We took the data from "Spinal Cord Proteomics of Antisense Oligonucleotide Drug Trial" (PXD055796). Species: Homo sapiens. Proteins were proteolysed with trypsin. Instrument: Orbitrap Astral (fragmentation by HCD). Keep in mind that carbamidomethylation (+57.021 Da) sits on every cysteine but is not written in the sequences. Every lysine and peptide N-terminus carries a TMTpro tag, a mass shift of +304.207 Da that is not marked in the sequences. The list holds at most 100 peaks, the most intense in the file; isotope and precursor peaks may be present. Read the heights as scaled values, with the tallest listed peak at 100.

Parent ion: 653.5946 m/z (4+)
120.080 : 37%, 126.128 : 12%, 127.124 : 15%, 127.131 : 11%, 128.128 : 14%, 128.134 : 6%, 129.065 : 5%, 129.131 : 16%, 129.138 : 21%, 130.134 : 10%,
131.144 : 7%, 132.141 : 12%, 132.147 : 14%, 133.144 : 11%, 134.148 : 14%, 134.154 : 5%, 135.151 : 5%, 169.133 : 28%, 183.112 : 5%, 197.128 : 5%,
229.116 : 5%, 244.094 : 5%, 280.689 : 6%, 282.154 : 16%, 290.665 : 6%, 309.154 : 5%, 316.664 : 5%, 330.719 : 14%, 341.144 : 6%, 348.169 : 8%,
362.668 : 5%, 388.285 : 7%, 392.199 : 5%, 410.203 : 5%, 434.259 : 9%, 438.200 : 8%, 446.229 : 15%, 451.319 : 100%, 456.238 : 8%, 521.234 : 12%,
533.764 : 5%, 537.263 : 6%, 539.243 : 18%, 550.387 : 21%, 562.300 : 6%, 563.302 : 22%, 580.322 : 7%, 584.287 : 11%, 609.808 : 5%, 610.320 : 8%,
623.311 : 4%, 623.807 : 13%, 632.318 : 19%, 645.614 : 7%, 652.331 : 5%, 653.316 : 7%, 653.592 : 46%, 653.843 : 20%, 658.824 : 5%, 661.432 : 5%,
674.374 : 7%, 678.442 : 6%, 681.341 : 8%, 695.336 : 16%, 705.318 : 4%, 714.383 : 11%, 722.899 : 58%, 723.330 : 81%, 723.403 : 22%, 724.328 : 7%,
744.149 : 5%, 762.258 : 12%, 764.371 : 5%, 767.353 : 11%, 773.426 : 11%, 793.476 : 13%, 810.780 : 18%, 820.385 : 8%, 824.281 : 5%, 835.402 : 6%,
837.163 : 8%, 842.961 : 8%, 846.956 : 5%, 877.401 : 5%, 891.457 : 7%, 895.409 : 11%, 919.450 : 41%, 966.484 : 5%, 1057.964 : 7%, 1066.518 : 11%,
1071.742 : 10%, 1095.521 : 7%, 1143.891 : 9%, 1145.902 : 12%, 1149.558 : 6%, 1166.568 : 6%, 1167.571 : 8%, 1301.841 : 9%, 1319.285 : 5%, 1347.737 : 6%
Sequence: EECPVFTPPGGETLDQVK, very strong
PTMs: only the fixed ones
Elemental formula: C103[13C]14H185N23[15N]4O37S
Calculated mass: 2610.3496 Da
Error: -0.1 ppm
Explained intensity: 67%
From protein: Fructose-2,6-bisphosphatase TIGAR (TIGAR, Q9NQ88)
Residues: 112-129
Protein's organism: Homo sapiens
Annotated peaks:
m/z 451.319: y1
m/z 550.387: y2
m/z 678.442: y3
m/z 793.476: y4
m/z 1347.737: y10
m/z 674.374: y10++
m/z 722.899: y11++
m/z 773.426: y12++
m/z 846.956: y13++
m/z 434.259: b1
m/z 563.302: b2
m/z 723.330: b3
m/z 820.385: b4
m/z 919.450: b5
m/z 1066.518: b6
m/z 1167.571: b7
m/z 714.383: y11-NH3++
m/z 705.318: b3-H2O
m/z 1149.558: b7-H2O
m/z 695.336: a3
m/z 891.457: a5
m/z 653.592: precursor++++
m/z 169.133: int(PV-CO)
m/z 197.128: int(PV)
m/z 229.116: int(LD)
m/z 244.094: int(DQ)
m/z 309.154: int(PPGG)
m/z 341.144: int(PGGE)
m/z 438.200: int(PPGGE)
m/z 539.243: int(PPGGET)
m/z 120.080: F immonium
m/z 126.128: reporter
m/z 127.124: reporter
m/z 127.131: reporter
m/z 128.128: reporter
m/z 128.134: reporter
m/z 129.131: reporter
m/z 129.138: reporter
m/z 130.134: reporter
m/z 131.144: reporter
m/z 132.141: reporter
m/z 132.147: reporter
m/z 133.144: reporter
m/z 134.148: reporter
m/z 134.154: reporter
m/z 135.151: reporter
m/z 653.843: precursor++++ isotope
m/z 723.403: y11++ isotope
m/z 724.328: b3 isotope